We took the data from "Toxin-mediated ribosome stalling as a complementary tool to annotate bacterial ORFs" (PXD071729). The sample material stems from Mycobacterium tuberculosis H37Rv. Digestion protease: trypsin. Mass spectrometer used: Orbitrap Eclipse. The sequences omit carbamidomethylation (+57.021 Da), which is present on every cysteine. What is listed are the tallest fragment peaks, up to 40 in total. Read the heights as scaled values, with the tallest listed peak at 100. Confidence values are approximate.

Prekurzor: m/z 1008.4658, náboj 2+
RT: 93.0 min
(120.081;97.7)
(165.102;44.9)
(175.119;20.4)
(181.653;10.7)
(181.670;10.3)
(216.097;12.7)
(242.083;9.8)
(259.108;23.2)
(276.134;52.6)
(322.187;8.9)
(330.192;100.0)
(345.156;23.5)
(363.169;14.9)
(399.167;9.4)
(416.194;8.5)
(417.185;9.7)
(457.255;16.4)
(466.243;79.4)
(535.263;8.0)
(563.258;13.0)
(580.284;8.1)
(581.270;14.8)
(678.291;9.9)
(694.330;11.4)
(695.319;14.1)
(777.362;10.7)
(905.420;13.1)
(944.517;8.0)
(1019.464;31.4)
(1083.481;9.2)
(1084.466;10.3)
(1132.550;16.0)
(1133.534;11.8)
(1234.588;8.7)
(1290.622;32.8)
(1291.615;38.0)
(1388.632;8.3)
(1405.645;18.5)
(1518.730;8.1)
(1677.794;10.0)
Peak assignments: 175.119 -> y1 +R, 322.187 -> y2 +F, 466.243 -> y4 +GS, 580.284 -> y5 +N, 694.330 -> y6 +N, 1083.481 -> y9 +NQM(+15.99), 276.134 -> b2 +FQ, 363.169 -> b3 +S, 563.258 -> y5-NH3, 777.362 -> y7-CH4SO, 905.420 -> y8-CH4SO, 1019.464 -> y9-CH4SO, 1132.550 -> y10-CH4SO, 1290.622 -> y12-CH4SO, 1405.645 -> y13-CH4SO, 1518.730 -> y14-CH4SO, 259.108 -> b2-NH3, 345.156 -> b3-H2O, 416.194 -> b4-H2O, 417.185 -> b4-NH3, 216.097 -> internal QS, 120.081 -> Imm-F, 1291.615 -> y12-CH4SO 13C
What it could be:
1. FQSALDGTLNQM(+15.99)NNGSFR	high
Formula: C84H130N26O30S; Monoisotopic mass: 2014.9167 Da; Precursor error: +0.2 ppm; Backbone bonds with an ion: 8 of 17; Protein's organism: Mycobacterium tuberculosis; Neutral mass: 2014.917 Da; Residues whose order the peaks leave open: F1-Q2, A4-L9, N10-M12, G15-S16